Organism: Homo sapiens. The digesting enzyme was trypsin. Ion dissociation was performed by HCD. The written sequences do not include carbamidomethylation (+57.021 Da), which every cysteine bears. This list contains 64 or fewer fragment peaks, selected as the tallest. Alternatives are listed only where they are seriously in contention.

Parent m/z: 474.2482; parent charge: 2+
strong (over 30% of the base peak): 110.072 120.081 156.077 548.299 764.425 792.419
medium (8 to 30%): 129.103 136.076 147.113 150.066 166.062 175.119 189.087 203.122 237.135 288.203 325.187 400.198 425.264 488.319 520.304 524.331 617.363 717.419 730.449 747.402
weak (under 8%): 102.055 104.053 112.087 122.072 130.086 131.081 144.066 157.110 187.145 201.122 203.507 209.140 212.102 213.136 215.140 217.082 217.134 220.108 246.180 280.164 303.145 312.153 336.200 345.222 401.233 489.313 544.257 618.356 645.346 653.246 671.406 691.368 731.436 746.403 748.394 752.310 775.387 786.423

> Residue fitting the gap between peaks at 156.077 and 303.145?
Spacing 147.068 -> phenylalanine (F), residue mass 147.068.

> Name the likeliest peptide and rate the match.
RPFFPFH
Confidence: probable

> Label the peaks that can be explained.
mz,ion
110.07,immonium H
112.09,immonium R-NH3
120.08,immonium F
156.08,y(1)+
237.14,b(2)-NH3+
303.15,y(2)+
400.20,y(3)+
401.23,b(3)+
520.30,a(4)+
548.30,b(4)+
645.35,b(5)+
764.43,a(6)+
775.39,b(6)-NH3+
792.42,b(6)+

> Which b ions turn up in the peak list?
b3, b4, b5 and b6.

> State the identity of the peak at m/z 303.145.
At m/z 303.145: y(2)+, corresponding to the last 2 residues (FH), charge 1+.

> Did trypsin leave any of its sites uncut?
None.

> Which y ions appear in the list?
y1, y2 and y3.